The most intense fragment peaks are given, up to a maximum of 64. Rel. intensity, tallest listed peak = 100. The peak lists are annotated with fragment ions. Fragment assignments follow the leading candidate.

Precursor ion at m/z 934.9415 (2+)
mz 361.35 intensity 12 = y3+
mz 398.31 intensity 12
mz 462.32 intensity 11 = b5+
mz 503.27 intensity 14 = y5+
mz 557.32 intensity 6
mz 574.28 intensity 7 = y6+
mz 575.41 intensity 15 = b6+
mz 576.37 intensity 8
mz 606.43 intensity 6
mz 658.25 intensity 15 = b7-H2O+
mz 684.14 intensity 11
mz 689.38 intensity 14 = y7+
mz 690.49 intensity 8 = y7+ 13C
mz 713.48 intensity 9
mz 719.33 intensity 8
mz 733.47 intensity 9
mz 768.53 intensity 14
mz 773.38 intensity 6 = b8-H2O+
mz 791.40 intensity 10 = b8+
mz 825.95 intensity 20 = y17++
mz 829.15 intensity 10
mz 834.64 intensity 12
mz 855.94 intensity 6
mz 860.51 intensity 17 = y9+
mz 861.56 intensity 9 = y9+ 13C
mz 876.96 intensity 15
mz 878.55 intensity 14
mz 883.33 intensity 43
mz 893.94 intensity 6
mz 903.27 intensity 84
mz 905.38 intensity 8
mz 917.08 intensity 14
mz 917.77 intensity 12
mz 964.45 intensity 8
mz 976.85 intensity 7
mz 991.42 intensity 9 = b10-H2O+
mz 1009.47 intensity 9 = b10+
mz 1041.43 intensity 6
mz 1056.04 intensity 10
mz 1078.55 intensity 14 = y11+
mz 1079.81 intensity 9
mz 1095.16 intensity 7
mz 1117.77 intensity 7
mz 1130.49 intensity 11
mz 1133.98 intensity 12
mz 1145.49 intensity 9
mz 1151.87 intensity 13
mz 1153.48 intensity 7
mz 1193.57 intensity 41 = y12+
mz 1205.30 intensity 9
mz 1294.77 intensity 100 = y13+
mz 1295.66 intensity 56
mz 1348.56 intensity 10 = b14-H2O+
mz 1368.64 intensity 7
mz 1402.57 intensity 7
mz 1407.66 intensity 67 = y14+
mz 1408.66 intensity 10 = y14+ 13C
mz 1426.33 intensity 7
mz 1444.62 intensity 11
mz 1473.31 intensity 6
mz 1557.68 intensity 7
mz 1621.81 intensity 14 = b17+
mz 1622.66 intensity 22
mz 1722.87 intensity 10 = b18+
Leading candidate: M[Oxidation]ASGVITDM[Oxidation]AGNDAAAITK (secure)
Modified residues: oxidation on M1 and oxidation on M9
Molecular formula: C75H129N21O30S2
Calculated monoisotopic mass: 1867.8656 Da
Bond coverage: 12 of 18
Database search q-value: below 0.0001
Measured neutral mass: 1867.868 Da
Order not shown by the fragments: M1-A2, S3-V5, M9-A10, G11-N12

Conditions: The study covers Bathymodiolus thermophilus and Bathymodiolus azoricus. Conditions of this sample: material: gill tissue. The peptides come from proteins digested with trypsin. Low-resolution MS/MS; allow 0.5 m/z on fragment masses.